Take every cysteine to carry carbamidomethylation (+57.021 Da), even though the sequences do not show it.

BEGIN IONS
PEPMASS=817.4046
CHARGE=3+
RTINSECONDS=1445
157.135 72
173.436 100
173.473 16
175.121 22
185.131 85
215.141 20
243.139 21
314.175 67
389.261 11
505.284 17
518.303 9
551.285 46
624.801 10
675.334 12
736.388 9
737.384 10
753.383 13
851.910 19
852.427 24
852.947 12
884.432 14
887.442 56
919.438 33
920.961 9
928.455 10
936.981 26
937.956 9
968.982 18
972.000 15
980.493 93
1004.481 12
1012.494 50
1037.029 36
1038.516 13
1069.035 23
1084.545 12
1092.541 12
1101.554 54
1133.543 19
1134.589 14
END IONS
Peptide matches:
1) ALEISVANM(+15.99)KEEW(+15.99)NREETLR - 0.35
Matched peaks: y16-CH4SO++ (980.493), b2 (185.131), a2 (157.135), b3 (314.175), y14-CH4SO++ (887.442), y8-H2O (1101.554), y16++ (1012.494), y8-H2O++ (551.285), y17-CH4SO++ (1037.029), y14++ (919.438), y15-CH4SO++ (936.981), y17++ (1069.035), y1 (175.121), int LE (243.139), int TL (215.141), y18++ (1133.543), y15++ (968.982), y11++ (753.383), y3 (389.261), y9++ (624.801), b9-NH3 (928.455), y4 (518.303)

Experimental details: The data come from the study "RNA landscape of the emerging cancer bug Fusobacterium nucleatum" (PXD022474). The origin of the sample is Fusobacterium nucleatum subsp. nucleatum ATCC 23726. Conditions of this sample: strain: ATCC 23726. Enzymatic digestion was performed using trypsin. The instrument in this experiment was Orbitrap Fusion; ions were fragmented by HCD.